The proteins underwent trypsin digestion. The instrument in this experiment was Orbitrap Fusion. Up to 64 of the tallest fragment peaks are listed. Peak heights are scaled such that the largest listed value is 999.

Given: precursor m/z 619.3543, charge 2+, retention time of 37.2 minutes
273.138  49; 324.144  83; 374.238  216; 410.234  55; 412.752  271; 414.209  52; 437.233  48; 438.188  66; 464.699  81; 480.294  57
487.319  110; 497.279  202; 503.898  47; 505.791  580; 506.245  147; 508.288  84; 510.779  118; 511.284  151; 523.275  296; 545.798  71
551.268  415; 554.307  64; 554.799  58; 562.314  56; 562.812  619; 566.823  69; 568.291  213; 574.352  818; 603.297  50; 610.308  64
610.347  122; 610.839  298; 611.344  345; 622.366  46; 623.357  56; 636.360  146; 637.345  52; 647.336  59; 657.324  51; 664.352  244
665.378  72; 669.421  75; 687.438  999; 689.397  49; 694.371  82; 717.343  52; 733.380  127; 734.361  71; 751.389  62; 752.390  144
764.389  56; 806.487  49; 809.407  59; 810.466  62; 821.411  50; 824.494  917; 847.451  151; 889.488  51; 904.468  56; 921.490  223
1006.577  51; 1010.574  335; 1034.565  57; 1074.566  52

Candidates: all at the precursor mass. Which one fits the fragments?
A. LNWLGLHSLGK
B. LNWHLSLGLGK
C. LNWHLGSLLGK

Best fit: B

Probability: 99%
Peaks accounted for: 324.144 -> internal WH | 374.238 -> y4 | 412.752 -> y8(2+) | 414.209 -> b3 | 438.188 -> internal NWH | 487.319 -> y5 | 497.279 -> y9-NH3(2+) | 505.791 -> y9(2+) | 523.275 -> a4 | 551.268 -> b4 | 562.812 -> y10(2+) | 574.352 -> y6 | 610.347 -> precursor-H2O(2+) | 610.839 -> precursor-NH3(2+) | 611.344 -> precursor-NH3(2+)+i | 636.360 -> a5 | 647.336 -> b5-NH3 | 664.352 -> b5 | 669.421 -> y7-H2O | 687.438 -> y7 | 733.380 -> b6-H2O | 734.361 -> b6-NH3 | 751.389 -> b6 | 806.487 -> y8-H2O | 824.494 -> y8 | 847.451 -> b7-NH3 | 904.468 -> b8-NH3 | 921.490 -> b8 | 1006.577 -> a9 | 1010.574 -> y9 | 1034.565 -> b9 | 1074.566 -> b10-NH3